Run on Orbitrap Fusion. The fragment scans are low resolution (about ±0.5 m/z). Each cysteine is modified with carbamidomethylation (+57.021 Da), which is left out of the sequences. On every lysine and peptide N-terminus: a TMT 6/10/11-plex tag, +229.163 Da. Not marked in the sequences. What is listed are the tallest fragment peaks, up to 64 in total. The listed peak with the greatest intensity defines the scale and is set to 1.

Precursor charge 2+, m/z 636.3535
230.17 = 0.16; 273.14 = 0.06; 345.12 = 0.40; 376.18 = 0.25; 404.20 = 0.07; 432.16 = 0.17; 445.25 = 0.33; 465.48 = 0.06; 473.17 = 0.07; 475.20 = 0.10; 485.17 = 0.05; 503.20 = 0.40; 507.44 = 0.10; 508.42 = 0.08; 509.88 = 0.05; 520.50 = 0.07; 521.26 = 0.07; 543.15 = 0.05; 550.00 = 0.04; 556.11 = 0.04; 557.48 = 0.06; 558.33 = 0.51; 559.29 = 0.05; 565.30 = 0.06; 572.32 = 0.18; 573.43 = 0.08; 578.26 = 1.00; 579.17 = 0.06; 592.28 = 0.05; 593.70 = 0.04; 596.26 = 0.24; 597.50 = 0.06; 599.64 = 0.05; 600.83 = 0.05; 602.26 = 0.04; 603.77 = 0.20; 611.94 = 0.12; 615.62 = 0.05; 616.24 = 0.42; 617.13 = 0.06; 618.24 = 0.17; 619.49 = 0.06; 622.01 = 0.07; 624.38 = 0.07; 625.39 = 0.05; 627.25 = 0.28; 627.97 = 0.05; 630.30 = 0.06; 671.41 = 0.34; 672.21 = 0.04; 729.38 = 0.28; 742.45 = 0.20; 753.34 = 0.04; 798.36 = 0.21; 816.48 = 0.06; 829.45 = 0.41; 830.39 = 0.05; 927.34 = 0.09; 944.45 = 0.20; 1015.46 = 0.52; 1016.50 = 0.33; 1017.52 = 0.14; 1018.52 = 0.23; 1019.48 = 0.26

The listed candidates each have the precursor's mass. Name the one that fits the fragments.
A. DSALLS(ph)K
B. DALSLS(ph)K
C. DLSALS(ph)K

A fits best.

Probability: 0.98
Ion assignments:
ion	m/z
b1	345.12
y1	376.18
a2	404.20
b2	432.16
y2-H3PO4	445.25
a3	475.20
b3-H2O	485.17
b3	503.20
y2	543.15
y3-H3PO4	558.33
y3-H3PO4 isotope	559.29
b4	616.24
b4 isotope	617.13
p-H2O²⁺	627.25
y4-H3PO4	671.41
y4-H3PO4 isotope	672.21
b5	729.38
y5-H3PO4	742.45
b6-H3PO4	798.36
y6-H3PO4	829.45
y6-H3PO4 isotope	830.39
y6	927.34